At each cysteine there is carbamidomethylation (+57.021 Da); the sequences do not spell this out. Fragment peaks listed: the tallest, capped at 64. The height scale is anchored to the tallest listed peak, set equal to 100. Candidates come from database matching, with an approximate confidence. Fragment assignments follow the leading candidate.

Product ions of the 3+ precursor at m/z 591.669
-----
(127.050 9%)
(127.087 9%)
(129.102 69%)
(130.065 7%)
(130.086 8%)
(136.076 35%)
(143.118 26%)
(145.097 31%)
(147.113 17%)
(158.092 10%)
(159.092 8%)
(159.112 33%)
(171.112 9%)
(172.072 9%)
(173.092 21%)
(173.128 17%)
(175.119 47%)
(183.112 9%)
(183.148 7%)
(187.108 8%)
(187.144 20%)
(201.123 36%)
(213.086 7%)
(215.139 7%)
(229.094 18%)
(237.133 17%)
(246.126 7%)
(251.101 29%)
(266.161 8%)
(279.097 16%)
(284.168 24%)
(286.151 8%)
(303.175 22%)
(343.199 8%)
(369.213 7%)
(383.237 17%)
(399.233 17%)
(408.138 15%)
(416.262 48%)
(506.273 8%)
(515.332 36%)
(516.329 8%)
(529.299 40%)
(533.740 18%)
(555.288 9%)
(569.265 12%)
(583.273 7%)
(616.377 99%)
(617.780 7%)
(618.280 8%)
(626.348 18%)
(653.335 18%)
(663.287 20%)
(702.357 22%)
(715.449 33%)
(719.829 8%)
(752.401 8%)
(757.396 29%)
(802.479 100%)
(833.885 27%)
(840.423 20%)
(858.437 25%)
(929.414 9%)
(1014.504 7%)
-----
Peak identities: y1 (175.119) | y3 (303.175) | y4 (416.262) | y5 (515.332) | y6 (616.377) | y7 (715.449) | y8 (802.479) | b2 (187.108) | b5 (529.299) | b6 (626.348) | b7 (757.396) | b8 (858.437) | y1-NH3 (158.092) | y3-NH3 (286.151) | y4-NH3 (399.233) | b8-H2O (840.423) | a2 (159.112) | int(IG-CO) (143.118) | int(IG) (171.112) | int(IS-CO) (173.128) | int(IS-H2O) (183.112) | int(TI-CO) (187.144) | int(IS) (201.123) | int(DP) (213.086) | int(TI) (215.139) | int(KVD) (343.199)
Peptide candidates:
  SVKVDPMTISVTVIGAR (prob. 99%)
Modified residues: none; Calculated mass: 1771.9866 Da; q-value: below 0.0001

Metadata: Sampled organism(s): Dreissena polymorpha. Proteolysis was carried out with trypsin. The mass spectrometer used for acquisition was Q Exactive HF.